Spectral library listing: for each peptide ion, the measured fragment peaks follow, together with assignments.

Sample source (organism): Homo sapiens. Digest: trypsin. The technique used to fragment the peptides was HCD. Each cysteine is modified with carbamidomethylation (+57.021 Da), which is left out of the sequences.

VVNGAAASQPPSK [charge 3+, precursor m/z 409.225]
101.071	14	imm. Q
102.055	6	?
104.053	11	?
105.066	5	?
110.072	12	?
114.055	8	?
120.081	5	?
129.066	6	internal-GA
129.102	34	y1-H2O
130.086	19	y1-NH3
136.076	11	?
143.082	9	internal-AA
143.118	5	?
147.113	32	y1
169.134	7	?
171.077	9	?
171.149	32	a2
172.071	11	internal-NG
172.115	11	?
181.061	5	?
186.087	8	?
198.087	5	internal-SQ-H2O
199.071	7	?
199.144	14	b2
214.629	9	y4²⁺
216.098	10	internal-SQ
216.134	5	y2-H2O
217.137	29	?
226.083	5	?
233.132	10	?
234.146	16	y2
237.135	6	?
243.109	21	internal-NGA
271.139	6	internal-VNG
297.119	7	?
297.156	5	?
300.156	19	?
313.187	7	b3
314.145	9	internal-NGAA
321.178	13	?
325.151	6	?
331.198	26	y3
336.197	9	?
342.177	9	internal-VNGA
364.706	11	?
370.208	6	b4
376.203	7	y12³⁺
392.216	9	?
396.186	10	?
413.210	6	?
421.250	5	?
428.251	100	y4
441.248	6	b5
495.259	7	b6-NH3
512.284	6	b6
539.284	11	y5-NH3
555.276	10	?
556.289	6	?
571.272	14	?
643.340	15	y6
671.385	6	?
714.377	10	y7
728.406	7	?
785.415	5	y8
Posterior probability: 0.99

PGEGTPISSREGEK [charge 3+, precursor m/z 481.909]
101.071	16	?
102.056	18	imm. E
104.053	11	?
110.072	22	?
120.081	16	?
127.087	25	a2
129.102	100	y1-H2O
130.087	66	y1-NH3
131.081	11	internal-GT-CO
136.076	22	?
143.119	13	?
147.113	95	y1
155.082	51	b2
157.133	14	?
159.077	22	internal-GT
173.093	12	?
173.128	20	internal-IS-CO
183.150	31	?
185.129	12	?
185.165	14	?
187.071	31	internal-GE
201.124	15	internal-IS
204.098	13	?
218.150	26	?
244.092	11	internal-GEG
244.166	19	?
251.150	18	?
252.110	14	?
256.129	16	a3
258.145	14	y2-H2O
284.125	22	b3
333.178	18	y3
345.139	12	internal-GEGT
404.215	17	?
405.217	19	?
424.186	31	b5-H2O
424.709	16	?
442.193	33	b5
450.251	16	?
464.200	33	?
475.911	19	?
490.241	11	?
501.765	88	y9²⁺
580.798	22	y11²⁺
616.317	22	?
635.334	13	?
636.318	23	y12-H2O²⁺
645.319	15	y12²⁺
648.313	24	?
664.293	11	?
664.824	16	y13-H2O²⁺
673.831	66	y13²⁺
705.353	14	y6
719.393	13	?
747.376	29	?
750.354	14	?
774.377	15	y7-H2O
775.368	13	?
792.385	75	y7
818.419	20	?
856.413	13	?
874.417	11	?
905.466	14	y8
1002.525	46	y9
Posterior probability: 0.99